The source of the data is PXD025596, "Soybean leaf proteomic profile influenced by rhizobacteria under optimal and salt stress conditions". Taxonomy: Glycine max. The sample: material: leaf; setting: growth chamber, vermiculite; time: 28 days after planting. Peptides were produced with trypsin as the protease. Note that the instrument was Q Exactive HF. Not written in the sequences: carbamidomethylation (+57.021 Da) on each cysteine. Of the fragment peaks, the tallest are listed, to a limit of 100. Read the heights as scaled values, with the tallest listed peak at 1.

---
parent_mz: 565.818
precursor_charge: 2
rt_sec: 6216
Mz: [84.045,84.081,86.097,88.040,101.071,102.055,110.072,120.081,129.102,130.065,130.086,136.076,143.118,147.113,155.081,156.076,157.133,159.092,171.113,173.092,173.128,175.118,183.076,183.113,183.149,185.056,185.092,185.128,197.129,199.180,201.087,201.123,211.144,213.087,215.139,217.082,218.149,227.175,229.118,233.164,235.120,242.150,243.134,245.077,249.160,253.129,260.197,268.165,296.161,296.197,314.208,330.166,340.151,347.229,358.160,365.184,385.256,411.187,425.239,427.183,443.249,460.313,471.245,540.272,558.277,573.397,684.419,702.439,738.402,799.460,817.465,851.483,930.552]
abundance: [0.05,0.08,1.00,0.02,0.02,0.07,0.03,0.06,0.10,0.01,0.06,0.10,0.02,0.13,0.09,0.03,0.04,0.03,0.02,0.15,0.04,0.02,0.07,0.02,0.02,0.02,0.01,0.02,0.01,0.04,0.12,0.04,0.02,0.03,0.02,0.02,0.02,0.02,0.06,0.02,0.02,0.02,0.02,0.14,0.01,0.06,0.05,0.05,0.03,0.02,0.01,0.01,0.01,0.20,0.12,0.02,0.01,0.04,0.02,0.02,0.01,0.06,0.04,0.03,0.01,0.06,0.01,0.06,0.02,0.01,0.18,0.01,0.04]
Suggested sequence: EAIDELISLK
Conf.: 0.99
Not ruled out: none
Modifications: none
Measured neutral mass: 1129.621 Da
Order not shown by the fragments: E1-A2
Peak annotations:
  86.10 L/I immonium
  347.23 y3+
  817.47 y7+
  173.09 a2+
  245.08 internal DE
  147.11 y1+
  201.09 b2+
  358.16 internal IDE
  129.10 y1-H2O+
  84.08 K-NH3 immonium
  183.08 b2-H2O+
  102.06 a1+
  573.40 y5+
  460.31 y4+
  229.12 internal ID
  702.44 y6+
  130.09 y1-NH3+
  260.20 y2+
  84.05 E-H2O immonium
  199.18 internal LI-CO
  173.13 internal IS-CO
  201.12 internal IS
  157.13 internal AI-CO
  930.55 y8+
  411.19 b4-H2O+
  471.25 internal IDEL
  296.16 b3-H2O+
  88.04 D immonium
  227.18 internal LI
  296.20 internal LIS-H2O
  185.13 internal AI
  243.13 internal EL
  183.11 internal IS-H2O
  217.08 internal DE-CO
  215.14 internal EL-CO
  314.21 internal LIS
  443.25 internal ELIS
  799.46 y7-H2O+
  340.15 internal IDE-H2O